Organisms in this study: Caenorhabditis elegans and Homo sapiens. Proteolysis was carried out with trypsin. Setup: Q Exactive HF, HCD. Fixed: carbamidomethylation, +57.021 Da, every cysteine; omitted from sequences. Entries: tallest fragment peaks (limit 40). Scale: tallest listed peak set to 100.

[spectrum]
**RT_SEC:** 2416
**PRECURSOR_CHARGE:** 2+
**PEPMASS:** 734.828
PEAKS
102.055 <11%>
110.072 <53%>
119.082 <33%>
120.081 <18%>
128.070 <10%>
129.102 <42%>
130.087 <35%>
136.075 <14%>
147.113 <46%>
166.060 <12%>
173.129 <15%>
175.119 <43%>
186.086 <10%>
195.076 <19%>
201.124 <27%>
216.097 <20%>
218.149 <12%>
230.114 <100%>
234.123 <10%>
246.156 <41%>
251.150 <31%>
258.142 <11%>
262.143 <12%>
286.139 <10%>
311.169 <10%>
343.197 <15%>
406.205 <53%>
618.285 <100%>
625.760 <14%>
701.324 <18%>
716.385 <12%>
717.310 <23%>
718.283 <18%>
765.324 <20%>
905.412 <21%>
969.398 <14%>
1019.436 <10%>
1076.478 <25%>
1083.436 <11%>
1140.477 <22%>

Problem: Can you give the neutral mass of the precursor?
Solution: Result 1467.641 Da; calc: (m/z − 1.00728) × 2.

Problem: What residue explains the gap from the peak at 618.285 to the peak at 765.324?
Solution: The difference is 147.039, which corresponds to methionine (M) with oxidation, residue mass 147.035.

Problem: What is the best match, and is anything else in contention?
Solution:
1) ISQGNGFM[+15.9949]PDGSSR - 99%

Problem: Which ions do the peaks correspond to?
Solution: 618.285 = y6, 406.205 = y4, 175.119 = y1, 201.124 = b2, 1076.478 = y11-CH4SO, 1140.477 = y11, 905.412 = y9-CH4SO, 765.324 = y7, 701.324 = y7-CH4SO, 120.081 = Imm-F, 173.129 = a2, 625.760 = y12-H2O 2+, 311.169 = b3-H2O

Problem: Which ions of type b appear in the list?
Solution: b2.

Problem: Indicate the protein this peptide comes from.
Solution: Alcohol dehydrogenase class-3 (adh-5, Q17335, Caenorhabditis elegans), residues 119 to 132.

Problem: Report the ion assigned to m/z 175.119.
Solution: The ion observed at m/z 175.119 is y1. It represents the last residue (R), charge 1+.